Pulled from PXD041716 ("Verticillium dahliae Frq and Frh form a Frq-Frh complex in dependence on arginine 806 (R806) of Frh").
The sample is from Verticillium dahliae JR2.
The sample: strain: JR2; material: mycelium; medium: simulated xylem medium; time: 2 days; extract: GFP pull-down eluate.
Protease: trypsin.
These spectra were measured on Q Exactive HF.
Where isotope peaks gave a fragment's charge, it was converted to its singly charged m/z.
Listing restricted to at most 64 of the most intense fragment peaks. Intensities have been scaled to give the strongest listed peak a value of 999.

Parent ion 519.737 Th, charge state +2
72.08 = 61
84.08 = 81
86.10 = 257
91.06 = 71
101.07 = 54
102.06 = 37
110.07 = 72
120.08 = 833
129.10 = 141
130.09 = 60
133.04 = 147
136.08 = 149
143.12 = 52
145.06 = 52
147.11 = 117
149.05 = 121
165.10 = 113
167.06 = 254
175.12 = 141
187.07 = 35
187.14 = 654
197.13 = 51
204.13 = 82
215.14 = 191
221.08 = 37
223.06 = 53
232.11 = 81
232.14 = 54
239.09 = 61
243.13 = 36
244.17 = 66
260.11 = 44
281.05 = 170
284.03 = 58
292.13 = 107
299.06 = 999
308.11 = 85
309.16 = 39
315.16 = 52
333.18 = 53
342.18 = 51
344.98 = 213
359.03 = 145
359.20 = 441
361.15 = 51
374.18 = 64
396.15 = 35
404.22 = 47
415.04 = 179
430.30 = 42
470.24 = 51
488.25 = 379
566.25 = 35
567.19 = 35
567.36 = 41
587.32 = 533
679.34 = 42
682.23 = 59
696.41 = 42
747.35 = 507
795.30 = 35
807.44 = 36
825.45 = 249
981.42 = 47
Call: SGFC(cam)VEPSR
Confidence in the match: 99%
Chemical formula: C43H67N13O15S
Matched intensity: 37%
Cleavages seen: 6 of 8
Protein: Bifunctional protein GAL10 (BJF96_g4974, A0A2J8DBN5)
Taxon: Verticillium dahliae
Explained peaks:
72.08 = 61 V immonium
84.08 = 81 unknown
86.10 = 257 unknown
91.06 = 71 unknown
101.07 = 54 unknown
102.06 = 37 E immonium
110.07 = 72 unknown
120.08 = 833 F immonium
129.10 = 141 unknown
130.09 = 60 unknown
133.04 = 147 C(cam) immonium
136.08 = 149 unknown
143.12 = 52 unknown
145.06 = 52 b2
147.11 = 117 unknown
149.05 = 121 unknown
165.10 = 113 unknown
167.06 = 254 unknown
175.12 = 141 y1
187.07 = 35 unknown
187.14 = 654 unknown
197.13 = 51 unknown
204.13 = 82 unknown
215.14 = 191 unknown
221.08 = 37 unknown
223.06 = 53 unknown
232.11 = 81 unknown
232.14 = 54 unknown
239.09 = 61 unknown
243.13 = 36 unknown
244.17 = 66 unknown
260.11 = 44 unknown
281.05 = 170 unknown
284.03 = 58 unknown
292.13 = 107 b3
299.06 = 999 unknown
308.11 = 85 unknown
309.16 = 39 unknown
315.16 = 52 unknown
333.18 = 53 unknown
342.18 = 51 y3-17
344.98 = 213 unknown
359.03 = 145 unknown
359.20 = 441 y3
361.15 = 51 unknown
374.18 = 64 y6^2+
396.15 = 35 unknown
404.22 = 47 unknown
415.04 = 179 unknown
430.30 = 42 unknown
470.24 = 51 y4-18
488.25 = 379 y4
566.25 = 35 unknown
567.19 = 35 unknown
567.36 = 41 unknown
587.32 = 533 y5
679.34 = 42 unknown
682.23 = 59 unknown
696.41 = 42 unknown
747.35 = 507 y6
795.30 = 35 unknown
807.44 = 36 unknown
825.45 = 249 unknown
981.42 = 47 unknown